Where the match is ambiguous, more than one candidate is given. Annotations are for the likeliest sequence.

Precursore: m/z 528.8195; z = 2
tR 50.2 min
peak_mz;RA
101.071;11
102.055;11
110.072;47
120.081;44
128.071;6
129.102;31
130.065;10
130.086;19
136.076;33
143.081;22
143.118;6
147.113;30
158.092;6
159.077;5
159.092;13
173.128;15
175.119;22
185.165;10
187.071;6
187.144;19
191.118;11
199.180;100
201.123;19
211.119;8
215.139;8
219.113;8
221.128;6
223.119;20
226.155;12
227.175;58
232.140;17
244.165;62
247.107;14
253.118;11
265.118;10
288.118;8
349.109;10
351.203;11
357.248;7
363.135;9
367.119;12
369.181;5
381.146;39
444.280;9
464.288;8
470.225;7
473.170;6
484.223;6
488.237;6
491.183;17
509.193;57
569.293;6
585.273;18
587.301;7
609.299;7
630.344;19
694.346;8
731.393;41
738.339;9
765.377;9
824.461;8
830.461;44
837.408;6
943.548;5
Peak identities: 147.113 y1+ +K, 244.165 y2+ +P, 357.248 y3+ +L, 444.280 y4+ +S, 630.344 y6+ +GE, 731.393 y7+ +T, 830.461 y8+ +V, 943.548 y9+ +L, 227.175 b2+ +LL, 129.102 y1-H2O+, 130.086 y1-NH3+, 226.155 y2-H2O+, 199.180 a2+, 288.118 int(TGE), 102.055 immonium E
First choice: LLVTGESLPK (confidence 0.99)
Modifications: none; Matched intensity: 40%; Backbone bonds with an ion: 8 of 9; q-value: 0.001; Stretches of unproven order: G5-E6

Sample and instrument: Biological source: Drosophila melanogaster. Protease used: trypsin. Which instrument and fragmentation? Q Exactive and HCD.